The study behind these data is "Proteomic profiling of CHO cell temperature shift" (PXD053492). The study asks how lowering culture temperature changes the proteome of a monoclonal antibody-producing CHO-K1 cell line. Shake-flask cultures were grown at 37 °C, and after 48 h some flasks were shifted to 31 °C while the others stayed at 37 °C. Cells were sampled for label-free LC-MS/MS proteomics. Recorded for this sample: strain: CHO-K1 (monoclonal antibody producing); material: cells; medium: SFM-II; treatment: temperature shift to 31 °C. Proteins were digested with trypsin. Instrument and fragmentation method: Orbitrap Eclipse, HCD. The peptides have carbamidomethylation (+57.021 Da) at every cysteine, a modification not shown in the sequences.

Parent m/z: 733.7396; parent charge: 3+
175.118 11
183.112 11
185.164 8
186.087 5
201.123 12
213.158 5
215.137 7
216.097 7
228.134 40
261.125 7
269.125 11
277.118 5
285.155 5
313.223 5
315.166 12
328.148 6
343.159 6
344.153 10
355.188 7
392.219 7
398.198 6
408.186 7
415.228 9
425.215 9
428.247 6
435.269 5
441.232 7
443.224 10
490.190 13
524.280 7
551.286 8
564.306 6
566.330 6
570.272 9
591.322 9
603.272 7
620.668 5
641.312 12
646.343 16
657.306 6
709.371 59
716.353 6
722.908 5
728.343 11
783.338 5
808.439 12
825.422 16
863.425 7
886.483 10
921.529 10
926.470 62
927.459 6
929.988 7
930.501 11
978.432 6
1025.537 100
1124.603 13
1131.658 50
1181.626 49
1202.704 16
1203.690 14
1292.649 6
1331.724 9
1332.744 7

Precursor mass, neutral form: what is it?
Subtract 1.00728 from the m/z and multiply the result by 3: 2198.197 Da.

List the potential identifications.
GAVISPTELEAPILVPHTAQR
Probability correct: 99%
Competing matches: none in contention

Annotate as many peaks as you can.
y6 (709.37), y10 (1131.66), b3 (228.13), y11 (1202.70), y7 (808.44), internal PTELEA (641.31), y1 (175.12), y16++ (886.48), y8 (921.53), internal PTELE (570.27), y12 (1331.72), y17++ (929.99), y6++ (355.19), internal PTEL (441.23), internal PTE (328.15), y10++ (566.33), b5 (428.25), y13++ (722.91)
Likely interfering peptide: GTQGVVTNFEIFR, 2+, precursor 734.38. Ions: b4 (344.15), y3 (435.27), b5 (443.22), y6 (825.42), y7 (926.47), y8 (1025.54), y9 (1124.60), y10 (1181.63)